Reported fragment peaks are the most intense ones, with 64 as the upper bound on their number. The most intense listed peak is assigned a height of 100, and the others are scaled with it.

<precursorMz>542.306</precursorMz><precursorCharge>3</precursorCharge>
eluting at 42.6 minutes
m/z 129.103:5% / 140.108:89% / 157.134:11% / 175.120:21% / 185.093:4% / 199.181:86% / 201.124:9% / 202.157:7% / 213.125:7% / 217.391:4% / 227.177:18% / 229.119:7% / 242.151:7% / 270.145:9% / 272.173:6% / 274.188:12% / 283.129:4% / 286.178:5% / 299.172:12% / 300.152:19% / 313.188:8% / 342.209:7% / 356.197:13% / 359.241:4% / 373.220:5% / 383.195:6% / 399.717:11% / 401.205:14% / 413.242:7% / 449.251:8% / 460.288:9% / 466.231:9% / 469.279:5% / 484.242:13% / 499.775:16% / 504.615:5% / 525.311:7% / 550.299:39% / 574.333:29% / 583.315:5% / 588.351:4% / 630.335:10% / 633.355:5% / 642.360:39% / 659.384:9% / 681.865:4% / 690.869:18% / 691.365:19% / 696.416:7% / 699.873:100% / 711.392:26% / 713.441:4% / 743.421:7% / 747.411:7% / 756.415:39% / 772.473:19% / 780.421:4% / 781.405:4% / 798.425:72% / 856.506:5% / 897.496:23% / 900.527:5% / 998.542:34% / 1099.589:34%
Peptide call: LLDK(prop)TTVSHNTK(prop)R (very likely)
Formula: C70H121N21O23 | Calculated mass: 1623.8944 Da | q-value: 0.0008 | Source protein: NADH-cytochrome b5 reductase 1 (CYB5R1, Q9UHQ9) | Neutral mass: 1623.896 Da | Order taken from the database: none
Ion assignments:
- 175.120: y1
- 199.181: a2
- 201.124: int. TV
- 227.177: b2
- 229.119: int. LD
- 286.178: int. K(prop)T
- 356.197: y5++
- 359.241: y2
- 383.195: int. DK(prop)T-H2O
- 399.717: y6++
- 401.205: int. DK(prop)T
- 413.242: int. LDK(prop)
- 449.251: y7++
- 460.288: y3
- 499.775: y8++
- 504.615: y12+++
- 550.299: y9++
- 574.333: y4
- 583.315: b10++
- 633.355: y10-H2O++
- 642.360: y10++
- 690.869: y11-H2O++
- 691.365: y11-NH3++
- 699.873: y11++
- 711.392: y5
- 747.411: y12-H2O++
- 756.415: y12++
- 780.421: y6-H2O
- 781.405: y6-NH3
- 798.425: y6
- 897.496: y7
- 998.542: y8
- 1099.589: y9

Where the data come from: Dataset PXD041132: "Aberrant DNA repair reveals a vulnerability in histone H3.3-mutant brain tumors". Species sampled: Homo sapiens. Conditions of this sample: strain: U2OS; material: cells (histone gel bands from total extract). Cleaved with trypsin. MS instrument: Q Exactive HF | fragmentation: HCD.